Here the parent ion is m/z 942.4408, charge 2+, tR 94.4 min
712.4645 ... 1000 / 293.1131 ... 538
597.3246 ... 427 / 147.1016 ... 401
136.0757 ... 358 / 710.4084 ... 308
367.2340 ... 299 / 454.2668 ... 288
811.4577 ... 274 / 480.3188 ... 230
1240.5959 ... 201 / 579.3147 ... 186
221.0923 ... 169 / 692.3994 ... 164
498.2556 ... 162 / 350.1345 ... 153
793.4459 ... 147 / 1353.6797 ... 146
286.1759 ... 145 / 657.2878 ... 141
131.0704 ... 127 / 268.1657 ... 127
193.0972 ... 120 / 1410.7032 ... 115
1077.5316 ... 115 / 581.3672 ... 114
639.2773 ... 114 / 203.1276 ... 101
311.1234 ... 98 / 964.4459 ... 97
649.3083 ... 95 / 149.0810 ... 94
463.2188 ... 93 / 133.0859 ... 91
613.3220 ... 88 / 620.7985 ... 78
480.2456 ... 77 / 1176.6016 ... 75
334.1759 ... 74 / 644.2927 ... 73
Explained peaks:
136.0757,Imm-Y
293.1131,y(2)-H2O
311.1234,y(2)
334.1759,internal-YLG
350.1345,internal-GYE
463.2188,internal-LGYE
620.7985,b(10)^2+
644.2927,y(5)
964.4459,b(8)
1077.5316,b(9)
1176.6016,b(10)-CH4SO
1240.5959,b(10)
1353.6797,b(11)
1410.7032,b(12)
ID: IPSKM(ox)DFELYLGYEY [high, 90%]
Chemical formula: C89H126N16O27S
Mass error: -1.5 ppm
Matched intensity: 29%
Bond coverage: 6 of 14
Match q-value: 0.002
From protein: Serotransferrin (TF, Q29443)
Measured neutral mass: 1882.867 Da
Stretches of unproven order: I1-E8, E14-Y15

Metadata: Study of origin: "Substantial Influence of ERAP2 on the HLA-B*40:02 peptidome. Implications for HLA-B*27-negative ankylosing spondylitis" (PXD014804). The sample material stems from Homo sapiens. Experimental condition: strain: HMy2.C1R transfected with HLA-B*40:02; material: B lymphoblastoid cells; extract: HLA class I-bound peptides (W6/32 immunoaffinity, acid elution). No digest: the peptides were measured without adding a protease. The measurements used Q Exactive as the mass spectrometer and HCD for fragmentation.